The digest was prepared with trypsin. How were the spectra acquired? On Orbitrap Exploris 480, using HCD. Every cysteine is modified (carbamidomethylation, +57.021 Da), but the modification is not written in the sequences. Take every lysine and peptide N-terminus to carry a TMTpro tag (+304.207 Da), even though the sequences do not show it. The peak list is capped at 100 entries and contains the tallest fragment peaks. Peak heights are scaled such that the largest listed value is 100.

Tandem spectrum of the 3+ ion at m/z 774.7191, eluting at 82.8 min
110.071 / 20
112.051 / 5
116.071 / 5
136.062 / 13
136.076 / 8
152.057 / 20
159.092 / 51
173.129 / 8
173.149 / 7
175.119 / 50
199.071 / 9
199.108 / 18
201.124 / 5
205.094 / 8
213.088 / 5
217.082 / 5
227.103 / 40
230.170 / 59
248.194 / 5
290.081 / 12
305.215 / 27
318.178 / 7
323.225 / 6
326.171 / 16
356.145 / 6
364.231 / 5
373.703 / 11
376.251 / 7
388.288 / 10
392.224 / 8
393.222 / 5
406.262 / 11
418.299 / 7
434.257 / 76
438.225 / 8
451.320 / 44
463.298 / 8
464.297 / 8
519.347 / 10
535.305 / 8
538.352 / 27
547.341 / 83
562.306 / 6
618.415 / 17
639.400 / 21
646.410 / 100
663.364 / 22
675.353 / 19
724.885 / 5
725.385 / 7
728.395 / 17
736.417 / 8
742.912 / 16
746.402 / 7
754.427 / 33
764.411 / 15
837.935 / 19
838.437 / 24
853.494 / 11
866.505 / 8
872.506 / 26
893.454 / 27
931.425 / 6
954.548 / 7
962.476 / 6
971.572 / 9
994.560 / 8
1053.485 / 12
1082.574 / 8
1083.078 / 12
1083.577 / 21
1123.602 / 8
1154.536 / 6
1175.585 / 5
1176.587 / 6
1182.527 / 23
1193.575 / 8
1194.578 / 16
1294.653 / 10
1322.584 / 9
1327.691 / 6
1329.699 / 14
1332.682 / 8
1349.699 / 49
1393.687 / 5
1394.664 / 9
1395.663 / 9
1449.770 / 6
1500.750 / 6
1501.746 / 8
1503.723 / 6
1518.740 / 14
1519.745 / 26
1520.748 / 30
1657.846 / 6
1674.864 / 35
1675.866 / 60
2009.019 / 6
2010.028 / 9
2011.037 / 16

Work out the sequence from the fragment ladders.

The 3+ precursor ion, m/z 774.7191, has neutral mass 2321.135 Da.

Here is the y series, read from the C-terminus and starting from water plus a proton (19.018):
y1 451.320: +432.302 = K(+304.21)
y2 538.352: +87.032 = S
y3 639.400: +101.048 = T
y4 754.427: +115.027 = D
y5 853.494: +99.067 = V
y6 954.548: +101.054 = T
What is left from the last y ion to MH+: 1367.59 = unidentified residues

b-ion ladder, read starting at the N-terminus, from a single proton (1.007):
b1 434.257: +433.250 = E with the terminal +304.21
b2 535.305: +101.048 = T
b3 663.364: +128.059 = Q
b4 764.411: +101.047 = T
b5 893.454: +129.043 = E
b6 1053.485: +160.031 = C(+57.02)
b7 1182.527: +129.042 = E

The complement of y 954.548 lies 186.08 from b 1182.527: W

The sequence assigned to this spectrum is ETQTECEWTVDTSK, and its computed mass is 2321.134 Da.

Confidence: 99%
Ions assigned:
159.092  immonium W
305.215  intact tag
406.262  a1+
434.257  b1+
451.320  y1+
535.305  b2+
538.352  y2+
562.306  y7-NH3++
639.400  y3+
663.364  b3+
736.417  y4-H2O+
746.402  b4-H2O+
754.427  y4+
764.411  b4+
853.494  y5+
893.454  b5+
954.548  y6+
1053.485  b6+
1123.602  y7-NH3+
1154.536  a7+
1182.527  b7+
Probable second peptide in the scan: ELVPEVPEEQGSKDR [z=3] - y1+ 175.119, b2+ 547.341, b3+ 646.410, y5+ 866.505, b5+ 872.506, b6+ 971.572, y6+ 994.560, y9+ 1349.699, y12+ 1674.864